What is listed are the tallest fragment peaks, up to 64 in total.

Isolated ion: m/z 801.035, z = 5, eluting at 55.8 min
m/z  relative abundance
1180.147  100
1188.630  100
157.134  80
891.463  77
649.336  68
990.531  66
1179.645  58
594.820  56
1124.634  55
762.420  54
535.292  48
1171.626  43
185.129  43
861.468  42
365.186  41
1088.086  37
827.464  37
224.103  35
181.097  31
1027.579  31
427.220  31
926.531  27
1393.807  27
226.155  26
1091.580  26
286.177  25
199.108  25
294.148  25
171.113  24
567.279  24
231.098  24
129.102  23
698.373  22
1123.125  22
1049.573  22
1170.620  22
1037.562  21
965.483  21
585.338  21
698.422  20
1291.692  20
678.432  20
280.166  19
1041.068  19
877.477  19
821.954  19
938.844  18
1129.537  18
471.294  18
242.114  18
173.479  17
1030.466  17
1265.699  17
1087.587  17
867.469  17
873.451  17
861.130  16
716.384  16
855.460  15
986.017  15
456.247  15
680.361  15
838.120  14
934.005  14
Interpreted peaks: 294.148 -> y2 | 365.186 -> y3 | 535.292 -> y5 | 649.336 -> y6 | 762.420 -> y7 | 891.463 -> y8 | 990.531 -> y9 | 1091.580 -> y10 | 1188.630 -> y11 | 594.820 -> y11^2+ | 185.129 -> b2 | 286.177 -> b3 | 716.384 -> b7 | 1393.807 -> b13 | 1179.645 -> b22^2+ | 838.120 -> b24^3+ | 1037.562 -> b30^3+ | 129.102 -> y1-H2O | 471.294 -> y5-CH4SO | 585.338 -> y6-CH4SO | 698.422 -> y7-CH4SO | 827.464 -> y8-CH4SO | 873.451 -> y8-H2O | 926.531 -> y9-CH4SO | 1027.579 -> y10-CH4SO | 1124.634 -> y11-CH4SO | 1170.620 -> y11-H2O | 698.373 -> b7-H2O | 1291.692 -> b25-NH3^2+ | 157.134 -> a2 | 171.113 -> internal GL | 181.097 -> internal TP-H2O | 199.108 -> internal TP | 224.103 -> internal PGS-H2O | 226.155 -> internal PK | 231.098 -> internal TE | 242.114 -> internal PGS | 427.220 -> internal PTVE | 456.247 -> internal VELN | 678.432 -> internal PKPVQK | 1180.147 -> b22^2+ M+1
Candidate peptides:
1. ALTESTLPKPVQKPPKSNVNNNPGSITPTVELNGLAM[Oxidation]K (good, 90%)
Molecular formula: C174H294N48O57S
Calculated mass: 4000.1303 Da
Matched intensity: 76%
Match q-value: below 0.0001
Protein match: Double-stranded RNA-binding protein Staufen homolog 2 (STAU2, Q9NUL3)
Position in protein: 69-106
Observed mass: 4000.139 Da

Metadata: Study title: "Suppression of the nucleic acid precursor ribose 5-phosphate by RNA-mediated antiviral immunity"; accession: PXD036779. Source species: Homo sapiens. The study asks how the antiviral kinase PKR changes host glucose metabolism, and proposes that it phosphorylates and inhibits ribose 5-phosphate isomerase A (RPIA). In this proteomics part, split-Venus-tagged RPIA was co-expressed in PKR-suppressed HEK293 cells with either wild-type PKR or kinase-dead PKR (K296R). Complexes were captured by GFP-Trap to map phosphorylated residues. The proteins underwent trypsin digestion. Source instrument: Orbitrap Fusion.